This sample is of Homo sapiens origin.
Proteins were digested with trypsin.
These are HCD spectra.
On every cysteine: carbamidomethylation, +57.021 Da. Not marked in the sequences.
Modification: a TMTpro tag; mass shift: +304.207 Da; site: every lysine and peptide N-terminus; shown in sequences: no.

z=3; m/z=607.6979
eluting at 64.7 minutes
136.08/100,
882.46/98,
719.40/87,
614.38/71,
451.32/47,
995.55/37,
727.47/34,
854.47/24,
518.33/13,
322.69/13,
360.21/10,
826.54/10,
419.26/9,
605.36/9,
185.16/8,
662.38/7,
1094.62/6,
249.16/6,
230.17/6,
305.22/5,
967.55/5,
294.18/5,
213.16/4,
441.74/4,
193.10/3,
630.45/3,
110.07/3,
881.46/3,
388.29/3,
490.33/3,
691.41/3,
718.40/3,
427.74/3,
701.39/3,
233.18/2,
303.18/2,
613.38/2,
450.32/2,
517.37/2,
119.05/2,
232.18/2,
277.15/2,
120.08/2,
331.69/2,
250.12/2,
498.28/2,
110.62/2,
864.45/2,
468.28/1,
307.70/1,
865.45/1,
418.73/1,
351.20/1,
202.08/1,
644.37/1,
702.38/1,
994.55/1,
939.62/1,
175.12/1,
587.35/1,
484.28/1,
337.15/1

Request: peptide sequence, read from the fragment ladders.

Charge 3+ and m/z 607.6979 put the neutral mass of the precursor at 1820.072 Da.

y ladder from the C-terminus, baseline water + proton = 19.018:
y1 451.32: +432.30 = K(+304.21)
y2 614.38: +163.06 = Y
y3 727.47: +113.09 = L/I
y4 826.54: +99.07 = V
y5 939.62: +113.08 = L/I
Delta mass, final y ion to intact peptide (MH+): 881.46 = a gap that this step does not resolve

b series, read from the N-terminus, starting from a proton (1.007):
b1 419.26: +418.25 = N with the terminal +304.21
b2 518.33: +99.07 = V
b3 605.36: +87.03 = S
b4 662.38: +57.02 = G
b5 719.40: +57.02 = G
b6 882.46: +163.06 = Y
b7 995.55: +113.09 = L/I
b8 1094.62: +99.07 = V
End of the b ladder to MH+ - H2O: 708.45 = a gap that this step does not resolve

Sequence matched: NVSGGYLVLYK (theoretical mass 1820.069 Da). The ladders do not distinguish L from I.

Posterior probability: 0.99
Assigned peaks:
Y immonium: 136.08
b6: 882.46
b5: 719.40
y2: 614.38
y1: 451.32
b7: 995.55
y3: 727.47
a6: 854.47
b2: 518.33
y4: 826.54
b1: 419.26
b3: 605.36
int(LV-28): 185.16
b4: 662.38
b8: 1094.62
int(YL-28): 249.16
whole tag: 305.22
a7: 967.55
int(LV): 213.16
a2: 490.33
a5: 691.41
b5-18: 701.39
int(YL): 277.15
b6-18: 864.45
y10^3+: 468.28
y2^2+: 307.70
int(SGG): 202.08
b4-18: 644.37
y5: 939.62
b3-18: 587.35